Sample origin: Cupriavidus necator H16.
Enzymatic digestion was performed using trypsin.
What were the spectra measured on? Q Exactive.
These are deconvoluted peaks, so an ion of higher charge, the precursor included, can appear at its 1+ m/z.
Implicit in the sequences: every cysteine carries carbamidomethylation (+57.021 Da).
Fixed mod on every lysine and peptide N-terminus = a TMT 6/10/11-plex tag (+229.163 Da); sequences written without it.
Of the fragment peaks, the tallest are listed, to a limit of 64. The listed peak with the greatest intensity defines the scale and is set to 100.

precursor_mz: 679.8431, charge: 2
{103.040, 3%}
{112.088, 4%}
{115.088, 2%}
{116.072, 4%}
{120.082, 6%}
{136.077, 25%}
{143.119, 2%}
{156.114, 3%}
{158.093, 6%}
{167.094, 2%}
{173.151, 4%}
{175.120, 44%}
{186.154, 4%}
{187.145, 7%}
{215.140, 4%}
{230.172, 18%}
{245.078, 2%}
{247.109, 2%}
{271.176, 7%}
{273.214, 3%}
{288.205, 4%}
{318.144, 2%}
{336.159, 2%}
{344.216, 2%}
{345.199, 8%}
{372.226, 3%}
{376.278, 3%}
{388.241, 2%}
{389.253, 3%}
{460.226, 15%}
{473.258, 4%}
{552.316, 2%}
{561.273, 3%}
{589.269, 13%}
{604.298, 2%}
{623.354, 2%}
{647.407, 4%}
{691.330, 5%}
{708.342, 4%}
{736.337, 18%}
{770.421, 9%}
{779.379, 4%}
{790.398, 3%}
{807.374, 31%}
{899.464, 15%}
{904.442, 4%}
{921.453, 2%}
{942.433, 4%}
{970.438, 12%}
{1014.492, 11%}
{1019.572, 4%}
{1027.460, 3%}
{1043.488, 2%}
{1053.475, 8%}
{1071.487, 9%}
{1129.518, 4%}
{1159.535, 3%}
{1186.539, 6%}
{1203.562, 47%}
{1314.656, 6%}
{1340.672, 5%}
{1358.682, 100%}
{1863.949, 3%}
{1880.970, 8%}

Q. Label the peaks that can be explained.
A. 175.120 y1; 288.205 y2; 389.253 y3; 552.316 y4; 623.354 y5; 770.421 y6; 899.464 y7; 1014.492 y8; 345.199 b1; 460.226 b2; 589.269 b3; 736.337 b4; 807.374 b5; 970.438 b6; 1071.487 b7; 158.093 y1-NH3; 271.176 y2-NH3; 372.226 y3-NH3; 1053.475 b7-H2O; 561.273 a3; 708.342 a4; 779.379 a5; 1043.488 a7; 1358.682 prec; 187.145 int(TI-CO); 215.140 int(TI); 245.078 int(DE); 318.144 int(AYT-H2O); 336.159 int(AYT); 112.088 imm. R-NH3; 120.082 imm. F; 136.077 imm. Y; 230.172 tag ion

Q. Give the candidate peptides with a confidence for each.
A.
1) DDEFAYTIR	firm, 99%

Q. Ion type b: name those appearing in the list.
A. b1, b2, b3, b4, b5, b6 and b7.

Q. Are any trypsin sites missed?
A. Missed cleavages: none.